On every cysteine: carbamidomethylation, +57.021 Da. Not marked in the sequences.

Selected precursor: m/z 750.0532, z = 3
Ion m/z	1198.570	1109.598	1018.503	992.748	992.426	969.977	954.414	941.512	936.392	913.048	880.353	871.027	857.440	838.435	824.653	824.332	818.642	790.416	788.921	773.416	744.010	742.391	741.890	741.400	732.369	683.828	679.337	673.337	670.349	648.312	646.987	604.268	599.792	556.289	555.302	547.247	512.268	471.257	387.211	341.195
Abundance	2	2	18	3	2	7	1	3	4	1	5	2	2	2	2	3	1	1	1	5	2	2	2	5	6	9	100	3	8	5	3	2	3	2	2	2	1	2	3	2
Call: LVPPEKEEKPSGSEAPAEPTR (confidence 90%)
Mods: none; Chemical formula: C97H158N26O35; Explained intensity: 64%; Cleavages seen: 6 of 20; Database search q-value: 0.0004; Measured neutral mass: 2247.138 Da; Stretches of unproven order: L1-V2, P4-K9, P10-E14, A17-R21
Matched peaks:
y12++	599.792
y18+++	646.987
y6	670.349
y19+++	679.337
y7	741.400
b16++	838.435
y18++	969.977
y19++	1018.503
y12	1198.570

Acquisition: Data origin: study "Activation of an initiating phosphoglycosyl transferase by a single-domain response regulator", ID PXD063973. Species sampled: Myxococcus xanthus DK 1622. The sample: strain: DK1622 background; material: cells. Digestion enzyme: trypsin. Acquired on Orbitrap Exploris 480 with HCD.